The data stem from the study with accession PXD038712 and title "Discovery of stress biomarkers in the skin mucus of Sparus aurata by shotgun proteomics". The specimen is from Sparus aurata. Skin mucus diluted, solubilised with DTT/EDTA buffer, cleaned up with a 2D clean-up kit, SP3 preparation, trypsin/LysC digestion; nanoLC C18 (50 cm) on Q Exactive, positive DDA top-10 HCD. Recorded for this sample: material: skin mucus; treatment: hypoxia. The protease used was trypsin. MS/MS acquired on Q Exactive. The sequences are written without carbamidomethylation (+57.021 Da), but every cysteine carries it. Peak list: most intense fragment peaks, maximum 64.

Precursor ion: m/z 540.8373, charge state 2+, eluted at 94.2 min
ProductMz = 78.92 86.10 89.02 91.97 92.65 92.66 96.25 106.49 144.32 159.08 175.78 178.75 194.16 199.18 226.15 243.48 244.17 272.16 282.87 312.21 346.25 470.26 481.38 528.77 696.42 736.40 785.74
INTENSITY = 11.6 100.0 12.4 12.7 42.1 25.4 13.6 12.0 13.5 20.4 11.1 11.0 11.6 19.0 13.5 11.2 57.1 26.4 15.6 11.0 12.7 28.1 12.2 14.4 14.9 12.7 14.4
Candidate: TGLLLLPEPK, high, 99%
Molecular formula: C51H89N11O14 | Calculated mass: 1079.6590 Da | Precursor mass error: +0.9 ppm | Intensity explained: 46% | Bonds covered: 5 of 9 | Source protein: Desmoplakin b (LOC115591463, A0A671W225) | Residues: 3870-3879 | Stretches of unproven order: T1-G2, P7-E8, P9-K10
Peak labels: Imm-L/I (86.10), b2+ (159.08), y2-H2O+ (226.15), y2+ (244.17), b3+ (272.16), y4+ (470.26), y6+ (696.42)